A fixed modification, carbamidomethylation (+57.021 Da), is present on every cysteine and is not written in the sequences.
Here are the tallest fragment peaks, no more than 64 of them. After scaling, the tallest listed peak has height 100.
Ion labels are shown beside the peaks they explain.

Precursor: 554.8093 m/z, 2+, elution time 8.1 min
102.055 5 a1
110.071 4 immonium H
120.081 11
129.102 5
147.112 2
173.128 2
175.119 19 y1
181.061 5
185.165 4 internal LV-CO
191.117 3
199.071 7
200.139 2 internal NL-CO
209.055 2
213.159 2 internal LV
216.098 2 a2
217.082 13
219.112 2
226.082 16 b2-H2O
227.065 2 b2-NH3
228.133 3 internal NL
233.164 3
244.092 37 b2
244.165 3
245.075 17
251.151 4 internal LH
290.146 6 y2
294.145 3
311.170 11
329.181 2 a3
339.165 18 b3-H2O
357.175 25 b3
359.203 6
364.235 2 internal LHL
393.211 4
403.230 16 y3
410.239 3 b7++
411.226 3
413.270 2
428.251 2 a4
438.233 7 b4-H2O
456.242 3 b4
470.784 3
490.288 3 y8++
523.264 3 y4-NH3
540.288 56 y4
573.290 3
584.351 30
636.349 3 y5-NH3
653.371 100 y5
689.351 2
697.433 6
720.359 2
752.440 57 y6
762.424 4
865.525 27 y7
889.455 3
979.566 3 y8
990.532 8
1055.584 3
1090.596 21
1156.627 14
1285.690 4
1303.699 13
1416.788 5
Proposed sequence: ENLVLHLDR (confidence 99%)
Modified residues: none
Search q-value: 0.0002

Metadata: Experimental condition: material: cells. The proteins had been digested by trypsin. Acquisition instrument: Orbitrap Fusion Lumos.